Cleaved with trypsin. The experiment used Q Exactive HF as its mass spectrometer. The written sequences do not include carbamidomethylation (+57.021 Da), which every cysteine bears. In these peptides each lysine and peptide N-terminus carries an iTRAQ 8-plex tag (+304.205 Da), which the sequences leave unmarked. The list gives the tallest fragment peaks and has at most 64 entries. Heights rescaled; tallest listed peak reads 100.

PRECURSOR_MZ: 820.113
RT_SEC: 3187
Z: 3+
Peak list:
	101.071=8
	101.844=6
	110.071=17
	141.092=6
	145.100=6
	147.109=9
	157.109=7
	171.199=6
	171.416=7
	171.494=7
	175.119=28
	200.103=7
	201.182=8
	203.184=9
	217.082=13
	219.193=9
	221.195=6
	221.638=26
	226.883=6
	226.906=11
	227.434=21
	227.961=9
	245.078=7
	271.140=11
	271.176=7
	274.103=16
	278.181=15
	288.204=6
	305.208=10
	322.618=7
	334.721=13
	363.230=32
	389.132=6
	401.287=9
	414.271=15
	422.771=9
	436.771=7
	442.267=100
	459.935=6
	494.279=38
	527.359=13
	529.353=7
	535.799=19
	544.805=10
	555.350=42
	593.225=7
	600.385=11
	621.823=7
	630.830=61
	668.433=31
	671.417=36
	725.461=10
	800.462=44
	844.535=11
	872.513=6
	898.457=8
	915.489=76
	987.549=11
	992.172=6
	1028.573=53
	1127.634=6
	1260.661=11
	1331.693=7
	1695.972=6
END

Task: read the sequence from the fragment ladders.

The neutral mass of the precursor (m/z 820.113, 3+) is 2457.317 Da.

In the y series, reading runs from the C-terminus and begins at water plus a proton (19.018):
y1 175.119: +156.101 = R
y2 288.204: +113.085 = L/I
y3 401.287: +113.083 = L/I
y4 529.353: +128.066 = Q
y5 600.385: +71.032 = A
y6 671.417: +71.032 = A
y7 800.462: +129.045 = E
y8 915.489: +115.027 = perhaps D
y9 1028.573: +113.084 = L/I
y10 1127.634: +99.061 = V
Step from the last y ion to MH+: 1330.69 = an unassigned stretch

Beginning at a proton (1.007), read the b ions from the N-terminus:
b1 442.267: +441.260 = H with the terminal +304.21
b2 555.350: +113.083 = L/I
b3 668.433: +113.083 = L/I
b4 725.461: +57.028 = G
b5 872.513: +147.052 = F
b6 987.549: +115.036 = D
b(n) 1260.661: +273.112 = possibly C(+57.02) + L/I, or S + W (order not shown)
b(n) 1331.693: +71.032 = A

Together the steps give HLLGFD<gap 273.112>AVL<gap 115.027>EAAQLLR, with each open stretch written as its mass. Mass does not tell L from I, so L stands for either.

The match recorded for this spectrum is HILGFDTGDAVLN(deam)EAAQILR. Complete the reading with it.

TGD weighs 273.096, for the gap of 273.112.
N(deam) weighs 115.027, for the gap of 115.027.
The peptide's calculated mass is 2457.317 Da.

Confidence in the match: 99%
Peak annotations:
175.119: y1
288.204: y2
401.287: y3
529.353: y4
600.385: y5
671.417: y6
800.462: y7
915.489: y8
1028.573: y9
1127.634: y10
442.267: b1
221.638: b1++
555.350: b2
278.181: b2++
668.433: b3
334.721: b3++
725.461: b4
363.230: b4++
872.513: b5
436.771: b5++
987.549: b6
494.279: b6++
544.805: b7++
1260.661: b9
630.830: b9++
1331.693: b10
157.109: y1-H2O
271.176: y2-NH3
898.457: y8-NH3
535.799: b7-H2O++
621.823: b9-H2O++
414.271: a1
527.359: a2
844.535: a5
200.103: int AQ
217.082: int DT
245.078: int N(deam)E
271.140: int AAQ
274.103: int DTG
389.132: int DTGD
101.071: Q immonium
110.071: H immonium